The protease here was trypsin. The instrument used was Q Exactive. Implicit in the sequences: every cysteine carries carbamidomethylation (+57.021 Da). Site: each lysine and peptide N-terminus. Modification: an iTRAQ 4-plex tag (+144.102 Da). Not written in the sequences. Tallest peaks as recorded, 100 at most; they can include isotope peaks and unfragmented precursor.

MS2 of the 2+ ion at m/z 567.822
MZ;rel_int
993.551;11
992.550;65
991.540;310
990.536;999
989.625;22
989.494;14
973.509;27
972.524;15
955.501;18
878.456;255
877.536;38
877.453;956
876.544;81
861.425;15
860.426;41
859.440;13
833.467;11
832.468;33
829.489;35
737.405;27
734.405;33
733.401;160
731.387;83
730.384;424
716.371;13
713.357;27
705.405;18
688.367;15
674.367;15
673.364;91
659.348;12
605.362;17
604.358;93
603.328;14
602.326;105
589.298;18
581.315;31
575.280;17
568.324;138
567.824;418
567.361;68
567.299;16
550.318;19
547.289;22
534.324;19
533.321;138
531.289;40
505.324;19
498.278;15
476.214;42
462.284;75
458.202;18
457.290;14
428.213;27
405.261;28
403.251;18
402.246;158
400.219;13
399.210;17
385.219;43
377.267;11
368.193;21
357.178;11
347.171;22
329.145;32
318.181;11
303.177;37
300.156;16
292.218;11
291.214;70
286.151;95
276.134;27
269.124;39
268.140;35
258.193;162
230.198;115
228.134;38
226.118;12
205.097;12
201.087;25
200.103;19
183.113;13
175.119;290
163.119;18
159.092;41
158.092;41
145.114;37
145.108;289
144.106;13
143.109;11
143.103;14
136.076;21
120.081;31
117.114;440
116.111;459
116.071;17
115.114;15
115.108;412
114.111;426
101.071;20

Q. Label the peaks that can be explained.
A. {"101.07": "immonium Q", "114.11": "reporter ion", "115.11": "reporter ion", "115.11": "reporter ion", "116.11": "reporter ion", "117.11": "reporter ion", "120.08": "immonium F", "145.11": "cleaved tag", "158.09": "y1-NH3", "175.12": "y1", "200.10": "int(GAA)", "201.09": "int(AE)", "205.10": "int(FG)", "228.13": "int(VQ)", "230.20": "a1", "258.19": "b1", "276.13": "int(FGA)", "286.15": "y2-NH3", "300.16": "int(AEV)", "303.18": "y2", "329.15": "int(GAAE)", "347.17": "int(FGAA)", "357.18": "int(EVQ)", "377.27": "a2", "385.22": "y3-NH3", "402.25": "y3", "403.25": "y3 isotope", "405.26": "b2", "428.21": "int(AEVQ)", "462.28": "b3", "505.32": "a4", "531.29": "y4", "533.32": "b4", "534.32": "b4 isotope", "567.82": "precursor^2+", "568.32": "precursor^2+ isotope", "602.33": "y5", "603.33": "y5 isotope", "604.36": "b5", "605.36": "b5 isotope", "673.36": "y6", "674.37": "y6 isotope", "705.41": "a6", "713.36": "y7-NH3", "730.38": "y7", "731.39": "y7 isotope", "733.40": "b6", "734.41": "b6 isotope", "832.47": "b7", "833.47": "b7 isotope", "859.44": "y8-H2O", "860.43": "y8-NH3", "861.43": "y8-NH3 isotope", "877.45": "y8", "878.46": "y8 isotope"}

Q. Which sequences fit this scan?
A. LFGAAEVQR
Confidence in the match: confident, 99%

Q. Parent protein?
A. Spectrin alpha chain, non-erythrocytic 1 (Sptan1, P16546), residues 251 to 259.

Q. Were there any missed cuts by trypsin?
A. None.

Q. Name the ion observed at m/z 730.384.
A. m/z 730.384 is y7: the last 7 residues (GAAEVQR), charge 1+.

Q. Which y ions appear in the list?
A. y1, y2, y3, y4, y5, y6, y7 and y8.